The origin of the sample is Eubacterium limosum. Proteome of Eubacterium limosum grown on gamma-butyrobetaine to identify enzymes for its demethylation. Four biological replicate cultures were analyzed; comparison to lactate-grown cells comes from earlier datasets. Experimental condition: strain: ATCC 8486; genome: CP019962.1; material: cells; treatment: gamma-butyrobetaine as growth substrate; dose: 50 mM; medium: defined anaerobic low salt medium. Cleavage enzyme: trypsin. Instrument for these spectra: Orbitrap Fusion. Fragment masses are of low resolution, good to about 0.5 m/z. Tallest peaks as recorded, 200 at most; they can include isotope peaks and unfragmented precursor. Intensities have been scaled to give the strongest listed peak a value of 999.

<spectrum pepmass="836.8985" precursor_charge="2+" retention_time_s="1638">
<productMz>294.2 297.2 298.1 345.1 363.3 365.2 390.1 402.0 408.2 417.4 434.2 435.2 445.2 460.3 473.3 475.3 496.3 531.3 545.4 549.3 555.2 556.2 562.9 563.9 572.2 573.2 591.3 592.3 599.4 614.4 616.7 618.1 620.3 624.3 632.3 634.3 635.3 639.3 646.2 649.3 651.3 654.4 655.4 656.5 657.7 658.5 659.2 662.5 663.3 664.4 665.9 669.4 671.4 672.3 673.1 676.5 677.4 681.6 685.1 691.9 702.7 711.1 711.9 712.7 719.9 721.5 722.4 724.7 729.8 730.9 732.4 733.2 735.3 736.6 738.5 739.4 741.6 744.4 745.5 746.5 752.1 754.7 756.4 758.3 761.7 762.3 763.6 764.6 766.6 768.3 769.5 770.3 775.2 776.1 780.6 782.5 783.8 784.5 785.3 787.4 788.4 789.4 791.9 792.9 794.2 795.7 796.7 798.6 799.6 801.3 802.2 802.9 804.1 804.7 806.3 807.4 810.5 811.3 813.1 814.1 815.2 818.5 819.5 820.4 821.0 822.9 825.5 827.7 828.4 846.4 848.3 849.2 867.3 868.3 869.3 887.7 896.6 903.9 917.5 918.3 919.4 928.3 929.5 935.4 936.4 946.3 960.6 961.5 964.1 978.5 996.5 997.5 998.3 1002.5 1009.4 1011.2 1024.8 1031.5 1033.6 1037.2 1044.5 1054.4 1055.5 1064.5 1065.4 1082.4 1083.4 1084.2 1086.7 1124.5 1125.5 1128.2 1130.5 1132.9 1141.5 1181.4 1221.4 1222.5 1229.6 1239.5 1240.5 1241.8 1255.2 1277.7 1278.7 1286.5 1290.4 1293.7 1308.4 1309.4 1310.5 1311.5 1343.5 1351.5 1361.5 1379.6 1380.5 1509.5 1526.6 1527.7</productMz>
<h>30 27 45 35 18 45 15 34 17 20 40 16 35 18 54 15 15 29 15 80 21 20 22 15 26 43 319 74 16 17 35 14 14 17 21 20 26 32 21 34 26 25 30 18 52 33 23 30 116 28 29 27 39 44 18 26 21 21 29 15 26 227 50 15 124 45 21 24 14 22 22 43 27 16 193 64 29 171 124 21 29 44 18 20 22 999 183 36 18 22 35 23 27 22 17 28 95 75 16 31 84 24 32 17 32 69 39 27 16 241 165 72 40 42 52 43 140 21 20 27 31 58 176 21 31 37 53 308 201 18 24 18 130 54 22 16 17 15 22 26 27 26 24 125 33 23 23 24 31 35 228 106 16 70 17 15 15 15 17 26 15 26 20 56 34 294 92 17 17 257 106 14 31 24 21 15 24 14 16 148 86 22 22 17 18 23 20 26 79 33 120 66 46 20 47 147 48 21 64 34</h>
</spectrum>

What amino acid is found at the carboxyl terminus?
Residue: lysine (K).

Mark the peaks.
294.2 y2, 345.1 b3-H2O, 365.2 y3, 531.3 b5-H2O, 549.3 b5, 591.3 y5, 592.3 y5 isotope, 649.3 a6, 659.2 b6-H2O, 719.9 y12++, 738.5 y6, 739.4 y6 isotope, 788.4 b7-H2O, 806.3 b7, 827.7 parent-H2O++, 867.3 y7, 868.3 y7 isotope, 918.3 b8-NH3, 935.4 b8, 936.4 b8 isotope, 996.5 y8, 997.5 y8 isotope, 1064.5 b9-H2O, 1082.4 b9, 1083.4 b9 isotope, 1124.5 y9, 1125.5 y9 isotope, 1239.5 y10, 1240.5 y10 isotope, 1310.5 y11, 1311.5 y11 isotope, 1361.5 b12-H2O, 1379.6 b12, 1380.5 b12 isotope, 1526.6 b13, 1527.7 b13 isotope

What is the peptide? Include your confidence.
#1 FSQADKEEFPEAFK [firm]

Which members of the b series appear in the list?
b5, b7, b8, b9, b12 and b13.

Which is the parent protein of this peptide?
Indolepyruvate oxidoreductase subunit IorA (B2M23_17045, A0AAC9W4A9), residues 519 to 532; the same sequence is also encoded elsewhere (other genes: 2).

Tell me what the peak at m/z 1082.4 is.
Ion b9 is the peak at m/z 1082.4: the first 9 residues (FSQADKEEF), charge 1+.

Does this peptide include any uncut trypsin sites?
The count is 1, after K6.